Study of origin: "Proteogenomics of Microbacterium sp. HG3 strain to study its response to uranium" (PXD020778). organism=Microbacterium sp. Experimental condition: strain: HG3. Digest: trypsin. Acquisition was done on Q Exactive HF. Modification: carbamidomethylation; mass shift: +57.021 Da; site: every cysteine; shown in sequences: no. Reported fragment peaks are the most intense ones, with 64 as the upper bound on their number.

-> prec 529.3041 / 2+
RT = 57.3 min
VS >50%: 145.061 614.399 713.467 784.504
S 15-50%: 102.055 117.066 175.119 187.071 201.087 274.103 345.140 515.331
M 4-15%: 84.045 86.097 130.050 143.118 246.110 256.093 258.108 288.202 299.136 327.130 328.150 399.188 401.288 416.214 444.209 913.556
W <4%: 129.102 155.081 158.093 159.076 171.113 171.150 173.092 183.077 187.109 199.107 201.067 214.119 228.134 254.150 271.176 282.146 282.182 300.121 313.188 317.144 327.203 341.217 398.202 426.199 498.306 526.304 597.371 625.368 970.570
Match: SGEAVVNLLR
Confidence: 0.99
Mods: none
Chemical formula: C45H80N14O15
Explained intensity: 93%
Order not fixed by the main ion series: none
Ions assigned: 175.12 [y1] | 288.20 [y2] | 401.29 [y3] | 515.33 [y4] | 614.40 [y5] | 713.47 [y6] | 784.50 [y7] | 970.57 [y9] | 145.06 [b2] | 274.10 [b3] | 345.14 [b4] | 444.21 [b5] | 158.09 [y1-17] | 271.18 [y2-17] | 498.31 [y4-17] | 597.37 [y5-17] | 256.09 [b3-18] | 327.13 [b4-18] | 426.20 [b5-18] | 117.07 [a2] | 246.11 [a3] | 317.14 [a4] | 416.21 [a5] | 143.12 [internal AV-28] | 159.08 [internal GE-28] | 171.11 [internal AV] | 173.09 [internal EA-28] | 183.08 [internal EA-18] | 187.07 [internal GE] | 201.09 [internal EA] | 214.12 [internal VN] | 228.13 [internal NL] | 258.11 [internal GEA] | 313.19 [internal VVN] | 327.20 [internal VNL] | 341.22 [internal NLL] | 84.05 [imm(E-18)] | 86.10 [imm(L/I)] | 102.06 [imm(E)]